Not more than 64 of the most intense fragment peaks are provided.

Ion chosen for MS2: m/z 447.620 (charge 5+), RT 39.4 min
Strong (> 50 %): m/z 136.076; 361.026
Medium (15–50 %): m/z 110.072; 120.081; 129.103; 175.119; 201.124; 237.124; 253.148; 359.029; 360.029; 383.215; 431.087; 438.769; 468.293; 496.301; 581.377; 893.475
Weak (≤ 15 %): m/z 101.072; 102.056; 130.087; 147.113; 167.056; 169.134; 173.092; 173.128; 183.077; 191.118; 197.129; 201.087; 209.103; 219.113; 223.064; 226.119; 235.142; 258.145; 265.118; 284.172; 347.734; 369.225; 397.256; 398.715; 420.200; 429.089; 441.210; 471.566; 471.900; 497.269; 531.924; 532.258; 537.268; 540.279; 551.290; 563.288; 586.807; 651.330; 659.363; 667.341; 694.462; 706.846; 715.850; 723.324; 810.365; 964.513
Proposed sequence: [Carbamyl]-GDKPVTYEEAHAPHYIAHR, confident
Formula: C99H144N30O30 | Monoisotopic mass: 2233.0665 Da | Explained intensity: 32% | Bond coverage: 14 of 18 | From protein: Small ribosomal subunit protein uS3m (MRPS24, Q96EL2) | Organism: Homo sapiens | Order not fixed by the main ion series: G1-P4, A17-H18
Explained peaks: y1 175.119; y3 383.215; y4 496.301; y5 659.363; y6^2 398.715; y7 893.475; y8 964.513; y9^2 551.290; y10^2 586.807; y11^2 651.330; y12^2 715.850; y13^3 531.924; b4 441.210; b5 540.279; y12-H2O^2 706.846; imm(E) 102.056; imm(H) 110.072; imm(Y) 136.076; y13^3 M+1 532.258

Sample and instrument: The sample was taken from Homo sapiens. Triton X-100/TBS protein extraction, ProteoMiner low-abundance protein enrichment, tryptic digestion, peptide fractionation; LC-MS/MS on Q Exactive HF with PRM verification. Recorded for this sample: material: bladder tissue; method: LC-MS/MS, Q Exactive HF. The proteins underwent trypsin digestion. Fragmented by HCD.